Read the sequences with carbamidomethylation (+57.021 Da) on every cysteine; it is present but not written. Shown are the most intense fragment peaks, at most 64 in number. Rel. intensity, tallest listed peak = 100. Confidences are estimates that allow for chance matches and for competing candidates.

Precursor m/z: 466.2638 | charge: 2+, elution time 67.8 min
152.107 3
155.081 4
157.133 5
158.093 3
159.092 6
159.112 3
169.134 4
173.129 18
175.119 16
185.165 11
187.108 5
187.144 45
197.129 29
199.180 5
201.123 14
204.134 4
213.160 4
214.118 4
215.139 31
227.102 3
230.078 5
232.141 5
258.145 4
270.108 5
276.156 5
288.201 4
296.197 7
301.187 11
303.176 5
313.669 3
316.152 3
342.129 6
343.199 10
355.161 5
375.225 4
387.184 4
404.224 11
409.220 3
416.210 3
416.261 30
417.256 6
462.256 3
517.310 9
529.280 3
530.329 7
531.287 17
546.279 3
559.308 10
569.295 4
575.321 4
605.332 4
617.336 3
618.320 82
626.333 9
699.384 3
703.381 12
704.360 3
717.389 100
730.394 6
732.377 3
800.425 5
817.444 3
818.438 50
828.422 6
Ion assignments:
- 158.093: y1-NH3
- 159.112: internal VS-CO
- 173.129: internal TV-CO
- 175.119: y1
- 187.108: internal VS
- 187.144: a2
- 197.129: b2-H2O
- 201.123: internal TV
- 215.139: b2
- 232.141: y2
- 296.197: b3-H2O
- 303.176: y3
- 316.152: internal SDL
- 387.184: internal SDLA
- 416.261: y4
- 531.287: y5
- 618.320: y6
- 699.384: y7-H2O
- 717.389: y7
- 800.425: y8-H2O
- 818.438: y8
Putative peptide: ITVSDLAGR (high, 99%)
PTMs: none | Molecular formula: C39H70N12O14 | Mass error: -0.4 ppm | Cleavages seen: 8 of 8 | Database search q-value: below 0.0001 | Protein's organism: Aquifex aeolicus | Neutral mass: 930.513 Da | Order not fixed by the main ion series: none

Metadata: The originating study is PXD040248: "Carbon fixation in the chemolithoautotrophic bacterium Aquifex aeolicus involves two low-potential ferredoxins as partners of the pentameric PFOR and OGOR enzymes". The sample analysed here came from Aquifex aeolicus. Recorded for this sample: strain: VF5; material: cells; medium: SME mineral medium with thiosulfate under H2/CO2; time: late exponential phase; extract: total protein extract (5% SDS), S-Trap digestion. Proteins were digested with trypsin. Fragment spectra were generated by HCD and measured on Q Exactive.